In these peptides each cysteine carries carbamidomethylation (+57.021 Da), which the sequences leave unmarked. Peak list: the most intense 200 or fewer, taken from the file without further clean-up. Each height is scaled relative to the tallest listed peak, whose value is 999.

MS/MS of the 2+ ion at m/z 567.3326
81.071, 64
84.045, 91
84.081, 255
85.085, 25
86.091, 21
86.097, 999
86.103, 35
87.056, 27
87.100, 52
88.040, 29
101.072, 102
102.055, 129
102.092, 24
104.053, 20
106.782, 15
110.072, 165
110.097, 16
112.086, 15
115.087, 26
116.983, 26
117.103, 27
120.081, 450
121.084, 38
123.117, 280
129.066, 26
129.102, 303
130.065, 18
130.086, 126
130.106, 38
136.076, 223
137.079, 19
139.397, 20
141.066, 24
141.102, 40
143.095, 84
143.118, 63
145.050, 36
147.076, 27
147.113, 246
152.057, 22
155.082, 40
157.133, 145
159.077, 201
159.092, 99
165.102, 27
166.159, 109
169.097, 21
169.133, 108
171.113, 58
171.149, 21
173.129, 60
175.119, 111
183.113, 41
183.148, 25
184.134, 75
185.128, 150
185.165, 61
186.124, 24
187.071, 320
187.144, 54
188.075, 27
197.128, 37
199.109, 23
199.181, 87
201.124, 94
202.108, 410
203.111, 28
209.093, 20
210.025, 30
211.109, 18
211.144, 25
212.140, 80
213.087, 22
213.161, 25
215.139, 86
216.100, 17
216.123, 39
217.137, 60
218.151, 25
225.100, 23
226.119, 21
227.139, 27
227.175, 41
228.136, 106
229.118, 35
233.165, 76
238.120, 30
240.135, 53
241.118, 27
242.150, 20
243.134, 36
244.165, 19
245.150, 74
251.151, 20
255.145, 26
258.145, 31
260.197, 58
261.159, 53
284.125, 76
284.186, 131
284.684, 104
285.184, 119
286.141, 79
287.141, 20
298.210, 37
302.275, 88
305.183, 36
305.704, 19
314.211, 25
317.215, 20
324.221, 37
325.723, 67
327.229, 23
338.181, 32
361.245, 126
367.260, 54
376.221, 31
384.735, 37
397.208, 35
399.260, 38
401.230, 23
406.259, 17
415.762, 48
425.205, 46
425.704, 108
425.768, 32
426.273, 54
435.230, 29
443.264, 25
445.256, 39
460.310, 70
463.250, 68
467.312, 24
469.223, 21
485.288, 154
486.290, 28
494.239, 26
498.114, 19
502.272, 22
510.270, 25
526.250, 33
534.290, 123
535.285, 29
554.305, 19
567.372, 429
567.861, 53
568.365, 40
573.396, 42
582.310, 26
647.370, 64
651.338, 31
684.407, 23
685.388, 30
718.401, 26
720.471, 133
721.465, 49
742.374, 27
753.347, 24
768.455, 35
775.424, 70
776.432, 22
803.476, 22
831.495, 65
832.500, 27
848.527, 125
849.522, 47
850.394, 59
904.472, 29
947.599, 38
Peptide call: DAVQFLVTIK [99%]
Precursor error: +1.3 ppm; Cleavages seen: 8 of 9; Residues the ladder does not order: D1-A2
Matched peaks: 86.097: imm. L/I; 120.081: imm. F; 187.071: b2; 129.102: y1-H2O; 84.081: imm. K-NH3; 147.113: y1; 159.077: a2; 720.471: y6; 130.086: y1-NH3; 361.245: y3; 848.527: y7; 101.072: imm. Q; 84.045: imm. Q-NH3; 286.141: b3; 460.310: y4; 831.495: y7-NH3; 260.197: y2; 87.100: imm. L/I M+1; 415.762: y7-H2O 2+; 573.396: y5; 130.106: y1-H2O M+1; 947.599: y8; 121.084: imm. F M+1; 258.145: a3; 88.040: a1; 188.075: b2 M+1; 832.500: y7-NH3 M+1; 85.085: imm. K-NH3 M+1

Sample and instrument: Proteins were proteolysed with trypsin. Instrument: Q Exactive HF-X (fragmentation by HCD).